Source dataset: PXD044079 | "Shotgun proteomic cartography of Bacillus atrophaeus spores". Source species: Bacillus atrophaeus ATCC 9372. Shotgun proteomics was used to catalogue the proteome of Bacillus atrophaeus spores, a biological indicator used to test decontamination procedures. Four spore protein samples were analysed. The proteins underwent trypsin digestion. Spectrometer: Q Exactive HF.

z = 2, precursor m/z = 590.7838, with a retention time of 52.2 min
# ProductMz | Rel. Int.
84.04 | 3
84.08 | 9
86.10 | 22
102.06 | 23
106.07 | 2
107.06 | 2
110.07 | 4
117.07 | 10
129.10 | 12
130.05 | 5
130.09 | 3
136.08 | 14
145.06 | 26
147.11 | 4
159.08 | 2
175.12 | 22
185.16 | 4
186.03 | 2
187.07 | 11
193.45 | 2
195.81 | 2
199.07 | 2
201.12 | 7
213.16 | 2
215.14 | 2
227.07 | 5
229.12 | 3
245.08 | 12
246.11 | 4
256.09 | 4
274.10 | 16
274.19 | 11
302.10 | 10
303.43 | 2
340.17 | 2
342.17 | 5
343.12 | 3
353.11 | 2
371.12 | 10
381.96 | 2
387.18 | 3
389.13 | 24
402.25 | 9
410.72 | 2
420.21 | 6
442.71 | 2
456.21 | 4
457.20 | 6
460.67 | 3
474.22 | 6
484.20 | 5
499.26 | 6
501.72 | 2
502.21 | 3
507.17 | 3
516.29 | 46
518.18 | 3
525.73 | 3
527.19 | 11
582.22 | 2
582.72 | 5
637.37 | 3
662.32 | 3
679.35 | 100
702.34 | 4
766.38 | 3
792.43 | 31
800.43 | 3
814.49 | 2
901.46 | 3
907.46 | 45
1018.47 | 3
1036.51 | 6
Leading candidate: SGEDLYNQVR
Assignment confidence: 0.99
Mods: none; Chemical formula: C49H77N15O19; Share of listed intensity explained: 77%; Protein match: Methionyl-tRNA formyltransferase (fmt, A0ABM5LW81); Location: 217-226; Protein's organism: Bacillus atrophaeus; Neutral mass: 1179.553 Da
Marked peaks: y5 679.35, y4 516.29, y7 907.46, y6 792.43, b2 145.06, b4 389.13, immonium E 102.06, y1 175.12, immonium L/I 86.10, b3 274.10, immonium Y 136.08, int ED 245.08, int GE 187.07, y2 274.19, b4-H2O 371.12, a2 117.07, int GED 302.10, y3 402.25, int DL-CO 201.12, y8 1036.51, y4-NH3 499.26, a5 474.22, b5-H2O 484.20, int ED-H2O 227.07, a3 246.11, b3-H2O 256.09, b5 502.21, immonium E-H2O 84.04, y5-NH3 662.32, int DL 229.12, int GE-CO 159.08